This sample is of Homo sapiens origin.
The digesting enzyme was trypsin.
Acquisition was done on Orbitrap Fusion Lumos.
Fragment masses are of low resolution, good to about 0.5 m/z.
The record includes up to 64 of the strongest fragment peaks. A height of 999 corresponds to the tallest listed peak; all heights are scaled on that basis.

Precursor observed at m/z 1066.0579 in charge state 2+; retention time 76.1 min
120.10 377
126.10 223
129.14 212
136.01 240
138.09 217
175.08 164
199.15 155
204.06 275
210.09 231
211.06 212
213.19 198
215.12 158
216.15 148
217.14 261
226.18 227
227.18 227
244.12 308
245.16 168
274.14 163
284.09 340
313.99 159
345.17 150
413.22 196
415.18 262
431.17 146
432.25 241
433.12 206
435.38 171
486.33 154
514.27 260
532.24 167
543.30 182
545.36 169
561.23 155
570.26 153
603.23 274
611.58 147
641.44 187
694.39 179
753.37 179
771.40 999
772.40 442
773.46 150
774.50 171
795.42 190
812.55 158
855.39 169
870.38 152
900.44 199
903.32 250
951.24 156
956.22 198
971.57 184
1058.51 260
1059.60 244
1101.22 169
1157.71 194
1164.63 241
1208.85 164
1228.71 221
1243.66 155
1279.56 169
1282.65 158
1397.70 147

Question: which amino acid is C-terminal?
Lysine [K].

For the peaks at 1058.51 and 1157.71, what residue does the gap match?
The separation is 99.20, consistent with valine (V) at residue mass 99.07.

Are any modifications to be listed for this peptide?
The answer is no.

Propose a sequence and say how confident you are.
{"TPFSVGWQAVSTVPELIDGK": "confident"}

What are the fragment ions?
| m/z | ion |
|---|---|
| 204.06 | y2 |
| 432.25 | y4 |
| 545.36 | y5 |
| 771.40 | y7 |
| 870.38 | y8 |
| 971.57 | y9 |
| 1058.51 | y10 |
| 1157.71 | y11 |
| 1228.71 | y12 |
| 199.15 | b2 |
| 433.12 | b4 |
| 532.24 | b5 |
| 903.32 | b8 |
| 129.14 | y1-H2O |
| 753.37 | y7-H2O |
| 514.27 | b5-H2O |
| 561.23 | a6 |
| 415.18 | b4-H2O or y4-NH3 |
| 120.10 | imm. F |
| 772.40 | y7 isotope |